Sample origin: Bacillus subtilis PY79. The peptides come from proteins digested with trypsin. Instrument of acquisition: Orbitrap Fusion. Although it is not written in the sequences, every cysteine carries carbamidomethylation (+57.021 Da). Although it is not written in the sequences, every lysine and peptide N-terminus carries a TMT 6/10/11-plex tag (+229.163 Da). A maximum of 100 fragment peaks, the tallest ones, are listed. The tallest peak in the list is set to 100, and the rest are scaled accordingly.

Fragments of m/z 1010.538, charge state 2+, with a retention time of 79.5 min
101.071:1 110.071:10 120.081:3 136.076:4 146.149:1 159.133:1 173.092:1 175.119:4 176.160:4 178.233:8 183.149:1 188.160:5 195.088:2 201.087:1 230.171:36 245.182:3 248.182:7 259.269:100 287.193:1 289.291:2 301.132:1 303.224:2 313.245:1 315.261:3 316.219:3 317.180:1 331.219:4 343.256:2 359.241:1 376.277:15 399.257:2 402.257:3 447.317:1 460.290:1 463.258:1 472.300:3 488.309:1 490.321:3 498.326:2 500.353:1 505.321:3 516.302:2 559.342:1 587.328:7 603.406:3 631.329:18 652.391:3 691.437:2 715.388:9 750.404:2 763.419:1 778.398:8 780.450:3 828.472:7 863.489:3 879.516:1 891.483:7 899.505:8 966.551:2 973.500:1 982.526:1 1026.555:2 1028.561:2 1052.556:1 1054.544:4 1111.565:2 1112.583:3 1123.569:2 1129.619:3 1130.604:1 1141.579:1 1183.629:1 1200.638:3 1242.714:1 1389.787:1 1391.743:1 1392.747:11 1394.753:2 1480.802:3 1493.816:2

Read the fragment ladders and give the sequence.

The precursor has m/z 1010.538 and charge 2+, which gives a neutral mass of 2019.061 Da.

y series, read from the C-terminus, starting from water plus a proton (19.018):
y1 376.277: +357.259 = K(+229.16)
y2 505.321: +129.044 = E
y3 652.391: +147.070 = F
y4 780.450: +128.059 = Q
y5 879.516: +99.066 = V
y6 966.551: +87.035 = S
y7 1129.619: +163.068 = Y
Gap between the last y ion and the whole peptide (MH+): 890.45 = a gap of unknown composition

Here is the b series, read from the N-terminus and starting from a proton (1.007):
b1 331.219: +330.212 = T with the terminal +229.16
b2 402.257: +71.038 = A
b3 516.302: +114.045 = N
b4 631.329: +115.027 = D
b5 778.398: +147.069 = F
b6 891.483: +113.085 = L/I
b7 1054.544: +163.061 = Y
b8 1141.579: +87.035 = S

The matching sequence is TANDFLYSVQFEK, which has a calculated mass of 2019.072 Da. The mass differences alone cannot distinguish L from I.

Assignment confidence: 0.90
Fragment ions:
101.071,immonium Q
120.081,immonium F
136.076,immonium Y
230.171,cleaved tag
303.224,a1
331.219,b1
376.277,y1
402.257,b2
463.258,int LYSV
488.309,a3
505.321,y2
516.302,b3
631.329,b4
652.391,y3
750.404,a5
763.419,y4-NH3
778.398,b5
780.450,y4
863.489,a6
879.516,y5
891.483,b6
966.551,y6
1026.555,a7
1054.544,b7
1112.583,y7-NH3
1123.569,b8-H2O
1129.619,y7
1141.579,b8